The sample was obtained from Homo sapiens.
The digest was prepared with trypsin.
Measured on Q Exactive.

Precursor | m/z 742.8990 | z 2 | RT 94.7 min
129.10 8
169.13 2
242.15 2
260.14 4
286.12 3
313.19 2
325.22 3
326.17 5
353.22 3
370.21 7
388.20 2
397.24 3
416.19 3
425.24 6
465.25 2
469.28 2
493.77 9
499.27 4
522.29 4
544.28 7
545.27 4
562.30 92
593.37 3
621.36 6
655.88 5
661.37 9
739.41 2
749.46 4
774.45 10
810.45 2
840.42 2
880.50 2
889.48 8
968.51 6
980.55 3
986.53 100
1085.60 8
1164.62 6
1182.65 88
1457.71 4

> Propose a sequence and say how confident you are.
(+43.01)-MKPVPDLVPGNFK (85%); something unlisted (15%)

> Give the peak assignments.
y1-18 129.10
b2-17 286.12
int(KPV) 325.22
int(PDL) 326.17
int(PGNF) 416.19
int(VPDL) 425.24
y4 465.25
y9^2 493.77
b4 499.27
int(PVPDL) 522.29
y5-17 545.27
y5 562.30
int(PVPDLV) 621.36
y12^2 655.88
y6 661.37
y7 774.45
y8 889.48
y9 986.53
y10 1085.60
y11 1182.65

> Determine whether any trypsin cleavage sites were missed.
None present.

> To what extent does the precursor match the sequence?
The calculated value is m/z 742.9001, and the resulting error is -1.5 ppm.

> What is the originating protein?
Fibrinogen alpha chain (FGA, P02671), residues 226 to 238.

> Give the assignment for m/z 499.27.
The ion observed at m/z 499.27 is b4. It represents the first 4 residues (MKPV), charge 1+.